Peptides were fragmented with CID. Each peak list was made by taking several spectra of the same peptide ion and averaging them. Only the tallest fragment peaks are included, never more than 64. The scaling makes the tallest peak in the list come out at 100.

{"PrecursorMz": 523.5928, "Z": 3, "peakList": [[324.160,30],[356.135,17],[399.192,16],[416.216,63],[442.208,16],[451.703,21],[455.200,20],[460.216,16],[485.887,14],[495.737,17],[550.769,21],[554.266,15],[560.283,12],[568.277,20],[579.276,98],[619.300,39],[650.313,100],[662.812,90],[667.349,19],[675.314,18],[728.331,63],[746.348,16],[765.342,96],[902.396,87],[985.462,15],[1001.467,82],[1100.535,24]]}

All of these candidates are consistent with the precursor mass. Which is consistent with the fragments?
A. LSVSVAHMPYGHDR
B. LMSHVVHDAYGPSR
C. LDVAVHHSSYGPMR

Choice B, LMSHVVHDAYGPSR. The b and y ion matches total 2 for A, 16 for B and 3 for C.

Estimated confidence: confident, 99%
Peak labels:
mz,ion
650.313,y6
579.276,y5
765.342,y7
662.812,y12++
902.396,y8
1001.467,y9
416.216,y4
728.331,y13++
619.300,y11++
324.160,int SHV
1100.535,y10
550.769,y10++
451.703,y8++
568.277,b5
455.200,int MSHV
667.349,b6
356.135,int MSH
495.737,b9++
460.216,b8++
399.192,y4-NH3
442.208,y12+++
485.887,y13+++